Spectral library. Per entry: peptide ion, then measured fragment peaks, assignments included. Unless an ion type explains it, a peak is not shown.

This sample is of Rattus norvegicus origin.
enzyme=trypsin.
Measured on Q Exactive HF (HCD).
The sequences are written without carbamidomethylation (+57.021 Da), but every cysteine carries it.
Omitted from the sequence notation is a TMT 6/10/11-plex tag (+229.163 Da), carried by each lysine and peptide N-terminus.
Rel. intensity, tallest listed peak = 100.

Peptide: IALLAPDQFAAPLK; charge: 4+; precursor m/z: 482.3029
(101.072 10%) "Imm-Q", (120.081 56%) "Imm-F", (183.150 18%) "int PL-CO", (211.144 7%) "int PL", (213.087 21%) "int PD", (230.171 19%) "intact tag", (244.093 6%) "int DQ", (293.710 48%) "y3++",
(341.146 55%) "int PDQ", (343.255 13%) "b1", (376.276 92%) "y1", (412.183 8%) "int APDQ", (414.292 32%) "b2", (488.216 12%) "int PDQF", (489.361 51%) "y2", (499.379 6%) "a3",
(527.376 93%) "b3", (559.251 12%) "int PDQFA", (586.413 100%) "y3", (630.288 9%) "int PDQFAA", (640.461 77%) "b4", (657.451 25%) "y4", (711.498 71%) "b5", (728.492 15%) "y5",
(1051.629 10%) "b8"
ID confidence: 0.99